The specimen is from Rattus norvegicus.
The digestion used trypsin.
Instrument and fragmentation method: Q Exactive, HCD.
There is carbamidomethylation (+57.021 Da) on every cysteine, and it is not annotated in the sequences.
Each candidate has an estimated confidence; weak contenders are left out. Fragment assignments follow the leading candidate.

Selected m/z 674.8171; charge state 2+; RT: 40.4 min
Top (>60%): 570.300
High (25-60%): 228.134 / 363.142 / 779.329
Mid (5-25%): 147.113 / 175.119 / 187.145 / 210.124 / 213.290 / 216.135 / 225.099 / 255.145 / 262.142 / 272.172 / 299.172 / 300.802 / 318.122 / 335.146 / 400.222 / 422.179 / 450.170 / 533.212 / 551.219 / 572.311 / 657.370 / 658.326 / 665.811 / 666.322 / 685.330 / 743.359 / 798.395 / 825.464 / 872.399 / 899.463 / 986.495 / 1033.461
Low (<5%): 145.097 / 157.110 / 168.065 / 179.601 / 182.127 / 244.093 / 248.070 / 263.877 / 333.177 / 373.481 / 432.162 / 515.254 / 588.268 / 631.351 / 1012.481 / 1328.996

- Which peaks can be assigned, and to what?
  y(1) = 175.119; y(2) = 272.172; y(5) = 570.300; y(6) = 685.330; y(7) = 798.395; y(8) = 899.463; y(9) = 986.495; b(3) = 363.142; b(4) = 450.170; b(5) = 551.219; b(7) = 779.329; y(1)-H2O = 157.110; y(2)-NH3 = 255.145; b(4)-H2O = 432.162; b(5)-H2O = 533.212; a(3) = 335.146; a(4) = 422.179; precursor-H2O²⁺ = 665.811; int. HS = 225.099

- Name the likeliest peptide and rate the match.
  [-17.0265]-QNHSTLDPNSPR
Posterior probability: 0.99
Close rivals: none close